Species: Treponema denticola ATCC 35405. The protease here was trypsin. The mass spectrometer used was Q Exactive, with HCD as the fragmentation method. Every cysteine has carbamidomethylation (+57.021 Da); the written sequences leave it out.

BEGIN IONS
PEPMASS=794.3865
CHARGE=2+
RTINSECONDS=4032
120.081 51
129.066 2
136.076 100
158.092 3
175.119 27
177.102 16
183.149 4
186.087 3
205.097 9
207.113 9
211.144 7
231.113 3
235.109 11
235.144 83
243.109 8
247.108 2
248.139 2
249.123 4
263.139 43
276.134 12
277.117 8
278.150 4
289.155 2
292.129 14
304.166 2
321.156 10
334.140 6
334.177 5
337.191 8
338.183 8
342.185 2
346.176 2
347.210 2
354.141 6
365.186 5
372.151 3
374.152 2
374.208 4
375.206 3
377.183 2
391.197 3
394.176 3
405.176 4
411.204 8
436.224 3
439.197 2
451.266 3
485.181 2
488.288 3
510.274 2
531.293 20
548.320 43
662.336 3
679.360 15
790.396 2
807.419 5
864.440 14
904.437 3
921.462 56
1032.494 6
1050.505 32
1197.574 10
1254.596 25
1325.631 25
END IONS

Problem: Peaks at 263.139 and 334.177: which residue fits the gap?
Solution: Gap: 71.038 | Match: alanine (A) | Residue mass: 71.037

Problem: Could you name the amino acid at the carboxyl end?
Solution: The residue is arginine (R).

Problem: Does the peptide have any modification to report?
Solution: No modifications to list.

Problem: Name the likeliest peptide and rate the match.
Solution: VYAGFEGGQMPLYR (prob. 0.99)

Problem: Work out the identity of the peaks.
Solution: 120.081 (imm(F)), 129.066 (internal AG), 136.076 (imm(Y)), 158.092 (y1-NH3), 175.119 (y1), 177.102 (internal GF-CO), 183.149 (internal PL-CO), 186.087 (internal GQ), 205.097 (internal GF), 207.113 (internal YA-CO), 211.144 (internal PL), 235.109 (internal YA), 235.144 (a2), 243.109 (internal GGQ), 249.123 (internal FE-CO), 263.139 (b2), 276.134 (internal AGF), 277.117 (internal FE), 292.129 (internal YAG), 321.156 (y2-NH3), 334.140 (internal GFE), 334.177 (b3), 338.183 (y2), 342.185 (internal MPL), 372.151 (internal EGGQ), 374.152 (internal GGQM), 374.208 (internal PLY), 391.197 (b4), 405.176 (internal AGFE), 439.197 (internal YAGF), 451.266 (y3), 531.293 (y4-NH3), 548.320 (y4), 662.336 (y5-NH3), 679.360 (y5), 790.396 (y6-NH3), 807.419 (y6), 864.440 (y7), 904.437 (y8-NH3), 921.462 (y8), 1032.494 (y9-H2O), 1050.505 (y9), 1197.574 (y10), 1254.596 (y11), 1325.631 (y12)

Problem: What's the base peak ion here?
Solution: m/z 136.076 is labelled imm(Y), which refers to the immonium ion of tyrosine.

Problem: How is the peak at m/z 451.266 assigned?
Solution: m/z 451.266 represents y3, namely the last 3 residues (LYR), charge 1+.

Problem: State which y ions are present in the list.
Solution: y1, y2, y3, y4, y5, y6, y7, y8, y9, y10, y11 and y12.